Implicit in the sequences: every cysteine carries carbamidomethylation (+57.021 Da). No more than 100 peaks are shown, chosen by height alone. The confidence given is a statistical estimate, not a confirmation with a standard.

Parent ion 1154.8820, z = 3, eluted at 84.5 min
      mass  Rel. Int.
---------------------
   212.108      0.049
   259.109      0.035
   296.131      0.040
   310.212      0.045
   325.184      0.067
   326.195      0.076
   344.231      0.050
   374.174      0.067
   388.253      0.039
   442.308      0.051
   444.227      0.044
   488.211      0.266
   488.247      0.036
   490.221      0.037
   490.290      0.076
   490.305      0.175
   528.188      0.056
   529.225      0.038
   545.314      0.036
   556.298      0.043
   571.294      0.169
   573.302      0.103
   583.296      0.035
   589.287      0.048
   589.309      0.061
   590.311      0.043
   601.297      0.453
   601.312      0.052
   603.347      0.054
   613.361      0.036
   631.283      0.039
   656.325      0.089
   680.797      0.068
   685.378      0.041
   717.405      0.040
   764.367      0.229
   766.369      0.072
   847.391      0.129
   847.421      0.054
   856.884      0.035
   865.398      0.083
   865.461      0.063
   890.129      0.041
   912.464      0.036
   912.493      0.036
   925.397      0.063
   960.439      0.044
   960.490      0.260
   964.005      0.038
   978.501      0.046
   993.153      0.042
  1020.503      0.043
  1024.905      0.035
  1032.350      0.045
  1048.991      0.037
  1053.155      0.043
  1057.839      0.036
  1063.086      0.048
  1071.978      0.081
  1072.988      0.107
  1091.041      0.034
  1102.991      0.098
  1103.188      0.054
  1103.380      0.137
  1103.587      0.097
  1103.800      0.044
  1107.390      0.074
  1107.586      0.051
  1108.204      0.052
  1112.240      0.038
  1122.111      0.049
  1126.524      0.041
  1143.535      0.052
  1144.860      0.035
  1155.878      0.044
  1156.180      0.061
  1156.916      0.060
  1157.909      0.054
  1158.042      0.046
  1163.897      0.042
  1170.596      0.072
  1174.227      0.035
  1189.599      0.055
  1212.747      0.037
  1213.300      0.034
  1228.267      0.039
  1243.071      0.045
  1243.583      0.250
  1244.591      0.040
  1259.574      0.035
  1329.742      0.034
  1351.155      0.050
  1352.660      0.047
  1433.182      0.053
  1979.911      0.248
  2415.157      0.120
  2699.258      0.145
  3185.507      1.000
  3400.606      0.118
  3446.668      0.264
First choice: [Formyl]-TFPNLYTLATGLYPESHGIVCNSMYDPVFK
Confidence in the match: tentative, 40%
Not ruled out: n/a
Matched peaks:
ion	m/z
b2-H2O	259.109
int. PNL	325.184
b3	374.174
b4	488.211
int. PNLY	488.247
y4	490.305
a5	573.302
b5-H2O	583.296
b5	601.297
b6	764.367
b7-H2O	847.391
b7	865.398
b8-H2O	960.490
b8	978.501
y18^2	1071.978
b11-H2O	1189.599
y22^2	1243.071
y17	1979.911
y24	2699.258

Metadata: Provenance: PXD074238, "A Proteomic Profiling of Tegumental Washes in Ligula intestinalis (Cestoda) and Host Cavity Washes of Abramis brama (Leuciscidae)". Conditions of this sample: extract: PBS wash with protease inhibitors. The digesting enzyme was trypsin. These spectra were measured on timsTOF Pro.